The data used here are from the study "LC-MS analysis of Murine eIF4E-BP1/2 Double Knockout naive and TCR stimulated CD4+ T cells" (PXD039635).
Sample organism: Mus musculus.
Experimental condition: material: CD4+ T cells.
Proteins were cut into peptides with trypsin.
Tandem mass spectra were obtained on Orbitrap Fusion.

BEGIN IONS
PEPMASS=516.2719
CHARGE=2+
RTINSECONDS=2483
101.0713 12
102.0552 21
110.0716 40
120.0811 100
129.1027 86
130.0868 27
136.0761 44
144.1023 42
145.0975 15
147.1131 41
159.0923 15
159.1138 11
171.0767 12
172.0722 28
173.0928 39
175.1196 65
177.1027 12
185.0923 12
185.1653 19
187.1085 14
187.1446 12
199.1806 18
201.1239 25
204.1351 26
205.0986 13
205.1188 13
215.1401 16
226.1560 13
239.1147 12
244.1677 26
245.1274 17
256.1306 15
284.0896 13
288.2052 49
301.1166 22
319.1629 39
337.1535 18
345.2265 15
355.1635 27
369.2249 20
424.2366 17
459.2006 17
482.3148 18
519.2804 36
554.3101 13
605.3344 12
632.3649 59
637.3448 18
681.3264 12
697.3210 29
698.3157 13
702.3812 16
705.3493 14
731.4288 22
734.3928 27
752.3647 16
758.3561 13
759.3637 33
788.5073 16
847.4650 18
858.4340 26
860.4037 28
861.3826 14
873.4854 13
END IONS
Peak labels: 147.1131 [y1] | 204.1351 [y2] | 319.1629 [y3] | 519.2804 [y5] | 632.3649 [y6] | 731.4288 [y7] | 172.0722 [b2] | 301.1166 [b3] | 129.1027 [y1-H2O] | 130.0868 [y1-NH3] | 187.1085 [y2-NH3] | 284.0896 [b3-NH3] | 102.0552 [imm E]
Best match: GNEVLSIN(deam)GK [95%]
Formula: C43H74N12O17
Monoisotopic mass: 1030.5295 Da
Matched intensity: 28%
Bond coverage: 7 of 9
From protein: Pro-interleukin-16 (Il16, O54824)
Location: 1152-1161
Species: Mus musculus